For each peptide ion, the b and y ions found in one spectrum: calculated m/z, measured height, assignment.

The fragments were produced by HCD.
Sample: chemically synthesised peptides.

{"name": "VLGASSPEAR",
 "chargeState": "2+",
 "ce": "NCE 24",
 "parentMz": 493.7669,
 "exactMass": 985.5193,
 "m_z": [774.374, 213.160, 646.315, 444.233, 270.181, 472.251, 559.283, 717.353, 887.458, 341.218, 246.156],
 "intensity": [1000, 270, 210, 90, 80, 70, 70, 60, 60, 40, 20],
 "annotation": ["y(8)", "b(2)", "y(6)", "y(9)^2", "b(3)", "y(4)", "y(5)", "y(7)", "y(9)", "b(4)", "y(2)"]}

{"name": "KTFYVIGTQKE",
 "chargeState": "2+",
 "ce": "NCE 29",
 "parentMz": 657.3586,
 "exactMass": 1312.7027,
 "m_z": [276.155, 562.283, 675.367, 639.350, 1084.567, 752.434, 774.436, 1185.615, 937.499, 230.150, 1038.562, 540.282, 148.060, 377.218, 404.214, 505.262, 809.456, 910.503, 583.832],
 "intensity": [1000, 1000, 826, 696, 609, 522, 522, 522, 478, 391, 348, 217, 174, 174, 174, 174, 174, 174, 43],
 "annotation": ["y(2)", "y(5)", "y(6)", "b(5)", "y(9)", "b(6)", "y(7)", "y(10)", "y(8)", "b(2)", "b(9)", "b(4)", "y(1)", "b(3)", "y(3)", "y(4)", "b(7)", "b(8)", "b(10)^2"]}

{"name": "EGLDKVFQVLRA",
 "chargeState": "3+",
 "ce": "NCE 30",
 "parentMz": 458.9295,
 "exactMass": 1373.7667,
 "m_z": [458.309, 359.240, 586.367, 733.436, 538.317, 832.504, 480.803, 246.156, 623.369, 187.071, 594.859, 229.658, 789.414, 367.221, 642.346],
 "intensity": [1000, 530, 480, 290, 170, 130, 120, 90, 90, 40, 40, 30, 30, 20, 20],
 "annotation": ["y(4)", "y(3)", "y(5)", "y(6)", "y(9)^2", "y(7)", "y(8)^2", "y(2)", "y(11)^2", "b(2)", "y(10)^2", "y(4)^2", "b(7)", "y(6)^2", "b(6)"]}

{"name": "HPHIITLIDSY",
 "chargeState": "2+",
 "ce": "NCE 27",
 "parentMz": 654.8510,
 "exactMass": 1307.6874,
 "m_z": [269.113, 812.478, 182.081, 520.798, 925.562, 406.742, 1040.589, 699.394, 564.314, 235.119, 598.346, 350.200, 384.140, 463.285, 1127.621, 485.262, 497.224, 1074.583, 372.178, 610.308, 711.356, 1171.636],
 "intensity": [1000, 920, 900, 880, 680, 490, 440, 340, 320, 280, 250, 240, 230, 230, 170, 130, 90, 40, 30, 30, 20, 20],
 "annotation": ["y(2)", "b(7)", "y(1)", "b(9)^2", "b(8)", "b(7)^2", "b(9)", "b(6)", "b(10)^2", "b(2)", "b(5)", "b(6)^2", "y(3)", "b(8)^2", "b(10)", "b(4)", "y(4)", "y(9)", "b(3)", "y(5)", "y(6)", "y(10)"]}

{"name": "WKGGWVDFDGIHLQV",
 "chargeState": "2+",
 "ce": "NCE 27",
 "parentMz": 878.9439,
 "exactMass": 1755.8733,
 "m_z": [1442.706, 820.404, 315.182, 756.375, 496.288, 666.393, 699.833, 1043.516, 785.904, 1091.495, 429.224, 246.145, 829.399, 1142.584, 615.304, 1261.600, 714.372, 928.489, 631.304, 781.420],
 "intensity": [1000, 911, 776, 776, 627, 567, 552, 507, 433, 433, 358, 328, 313, 313, 254, 254, 239, 209, 179, 164],
 "annotation": ["y(13)", "b(14)^2", "b(2)", "b(13)^2", "y(4)", "y(6)", "b(12)^2", "y(9)", "y(14)^2", "b(9)", "b(4)", "y(2)", "b(7)", "y(10)", "b(5)", "b(11)", "b(6)", "y(8)", "b(11)^2", "y(7)"]}

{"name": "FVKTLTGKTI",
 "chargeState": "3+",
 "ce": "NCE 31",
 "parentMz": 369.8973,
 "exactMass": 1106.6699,
 "m_z": [418.266, 519.314, 233.150, 476.287, 733.445, 247.144, 431.274, 361.245, 132.102, 375.239, 632.398, 260.160, 480.808, 589.371, 238.647],
 "intensity": [1000, 831, 779, 714, 493, 455, 455, 312, 286, 234, 208, 182, 169, 117, 52],
 "annotation": ["y(4)", "y(5)", "y(2)", "b(4)", "y(7)", "b(2)", "y(8)^2", "y(3)", "y(1)", "b(3)", "y(6)", "y(5)^2", "y(9)^2", "b(5)", "b(4)^2"]}

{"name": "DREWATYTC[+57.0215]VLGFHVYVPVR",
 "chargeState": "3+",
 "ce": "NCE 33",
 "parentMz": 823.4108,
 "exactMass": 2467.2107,
 "m_z": [633.372, 732.440, 1073.589, 175.119, 869.499, 868.896, 371.240, 435.253, 1186.673, 759.342, 1016.568, 1183.484, 1282.552, 918.430, 922.405, 470.309, 999.962, 1452.658, 537.298, 1049.496, 512.230, 593.840, 1023.453, 1599.726, 1395.636, 508.787, 592.245, 658.294, 726.832, 587.257, 186.124, 401.178],
 "intensity": [1000, 850, 730, 460, 440, 400, 380, 350, 350, 240, 240, 220, 220, 210, 200, 190, 180, 170, 160, 150, 140, 140, 140, 120, 110, 60, 60, 50, 50, 40, 30, 30],
 "annotation": ["y(5)", "y(6)", "y(9)", "y(1)", "y(7)", "b(14)^2", "y(3)", "y(7)^2", "y(10)", "b(6)", "y(8)", "b(9)", "b(10)", "b(15)^2", "b(7)", "y(4)", "b(16)^2", "b(12)", "y(9)^2", "b(17)^2", "b(8)^2", "y(10)^2", "b(8)", "b(13)", "b(11)", "y(8)^2", "b(9)^2", "b(5)", "b(12)^2", "b(4)", "y(3)^2", "b(3)"]}

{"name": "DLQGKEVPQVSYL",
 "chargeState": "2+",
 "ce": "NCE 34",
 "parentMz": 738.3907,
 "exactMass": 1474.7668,
 "m_z": [770.404, 295.165, 671.336, 995.516, 706.377, 229.118, 542.293, 357.177, 434.232, 498.261, 1094.584, 132.102, 382.197, 414.198, 1181.616, 867.457, 547.796, 481.266, 591.312, 624.335, 1119.604],
 "intensity": [1000, 533, 422, 322, 244, 233, 222, 189, 89, 78, 78, 67, 67, 67, 67, 56, 44, 22, 22, 22, 22],
 "annotation": ["b(7)", "y(2)", "b(6)", "b(9)", "y(6)", "b(2)", "b(5)", "b(3)", "b(8)^2", "b(9)^2", "b(10)", "y(1)", "y(3)", "b(4)", "b(11)", "b(8)", "b(10)^2", "y(4)", "b(11)^2", "y(11)^2", "y(10)"]}

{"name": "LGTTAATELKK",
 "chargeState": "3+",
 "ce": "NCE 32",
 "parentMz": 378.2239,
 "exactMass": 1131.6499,
 "m_z": [689.419, 760.456, 618.382, 275.208, 388.292, 861.504, 147.113, 517.334, 171.113, 431.256, 380.732, 309.695, 345.213, 194.650, 272.160, 510.290, 481.779],
 "intensity": [1000, 850, 710, 510, 420, 390, 330, 300, 270, 160, 100, 80, 70, 50, 40, 20, 10],
 "annotation": ["y(6)", "y(7)", "y(5)", "y(2)", "y(3)", "y(8)", "y(1)", "y(4)", "b(2)", "y(8)^2", "y(7)^2", "y(5)^2", "y(6)^2", "y(3)^2", "b(3)", "y(10)^2", "y(9)^2"]}

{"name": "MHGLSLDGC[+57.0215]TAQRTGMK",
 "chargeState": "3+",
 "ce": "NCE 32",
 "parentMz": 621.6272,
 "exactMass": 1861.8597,
 "m_z": [797.887, 269.107, 147.113, 712.835, 555.263, 769.377, 793.364, 326.128, 866.417, 892.467, 791.419, 720.382, 592.324, 754.355, 1224.546, 439.212, 1109.519, 335.175],
 "intensity": [1000, 830, 410, 340, 250, 190, 190, 170, 170, 170, 140, 130, 60, 60, 60, 50, 50, 40],
 "annotation": ["y(15)^2", "b(2)", "y(1)", "y(13)^2", "y(10)^2", "y(14)^2", "b(15)^2", "b(3)", "y(16)^2", "y(8)", "y(7)", "y(6)", "y(5)", "b(7)", "y(11)", "b(4)", "y(10)", "y(3)"]}